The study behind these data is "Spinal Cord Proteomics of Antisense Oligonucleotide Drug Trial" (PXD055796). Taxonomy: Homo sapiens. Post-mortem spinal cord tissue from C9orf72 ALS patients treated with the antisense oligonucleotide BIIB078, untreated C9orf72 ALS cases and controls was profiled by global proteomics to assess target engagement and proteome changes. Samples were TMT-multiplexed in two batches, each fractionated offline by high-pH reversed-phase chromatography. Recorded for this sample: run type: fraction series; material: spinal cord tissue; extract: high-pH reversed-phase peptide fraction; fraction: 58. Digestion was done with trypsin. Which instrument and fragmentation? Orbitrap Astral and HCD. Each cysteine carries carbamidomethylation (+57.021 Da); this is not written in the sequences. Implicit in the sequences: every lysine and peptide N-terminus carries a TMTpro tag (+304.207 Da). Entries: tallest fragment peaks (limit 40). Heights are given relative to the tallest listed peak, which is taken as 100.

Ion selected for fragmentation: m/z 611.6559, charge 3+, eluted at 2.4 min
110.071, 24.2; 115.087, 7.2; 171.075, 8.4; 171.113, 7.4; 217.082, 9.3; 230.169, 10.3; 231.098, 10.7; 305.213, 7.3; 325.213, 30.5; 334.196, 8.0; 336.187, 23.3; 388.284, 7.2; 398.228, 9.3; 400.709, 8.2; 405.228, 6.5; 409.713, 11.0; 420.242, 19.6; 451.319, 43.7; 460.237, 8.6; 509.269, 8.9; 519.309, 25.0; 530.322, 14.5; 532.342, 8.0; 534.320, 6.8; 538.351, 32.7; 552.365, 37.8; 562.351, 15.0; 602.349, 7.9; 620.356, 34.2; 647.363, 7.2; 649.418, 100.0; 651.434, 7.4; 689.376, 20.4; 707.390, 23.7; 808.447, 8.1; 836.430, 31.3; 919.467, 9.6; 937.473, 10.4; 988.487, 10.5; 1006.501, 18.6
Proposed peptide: DVTSETSCPTK (99%)
Mods: only the fixed ones | Molecular formula: C64[13C]14H131N15[15N]4O28S | Theoretical neutral mass: 1831.9483 Da | Precursor error: -1.3 ppm | Cleavages seen: 10 of 10 | Protein: PDZ domain-containing protein 8 (PDZD8, Q8NEN9) | Species: Homo sapiens | Residues the ladder does not order: none
Matched peaks:
110.071, 24.2 ?; 115.087, 7.2 ?; 171.075, 8.4 ?; 171.113, 7.4 ?; 217.082, 9.3 SE internal; 230.169, 10.3 ?; 231.098, 10.7 ET internal; 305.213, 7.3 whole tag; 325.213, 30.5 y3²⁺; 334.196, 8.0 ?; 336.187, 23.3 ?; 388.284, 7.2 ?; 398.228, 9.3 ?; 400.709, 8.2 ?; 405.228, 6.5 y4²⁺; 409.713, 11.0 ?; 420.242, 19.6 b1; 451.319, 43.7 y1; 460.237, 8.6 ?; 509.269, 8.9 ?; 519.309, 25.0 b2; 530.322, 14.5 ?; 532.342, 8.0 ?; 534.320, 6.8 ?; 538.351, 32.7 ?; 552.365, 37.8 y2; 562.351, 15.0 ?; 602.349, 7.9 b3-H2O; 620.356, 34.2 b3; 647.363, 7.2 ?; 649.418, 100.0 y3; 651.434, 7.4 ?; 689.376, 20.4 b4-H2O; 707.390, 23.7 b4; 808.447, 8.1 ?; 836.430, 31.3 b5; 919.467, 9.6 b6-H2O; 937.473, 10.4 b6; 988.487, 10.5 ?; 1006.501, 18.6 b7-H2O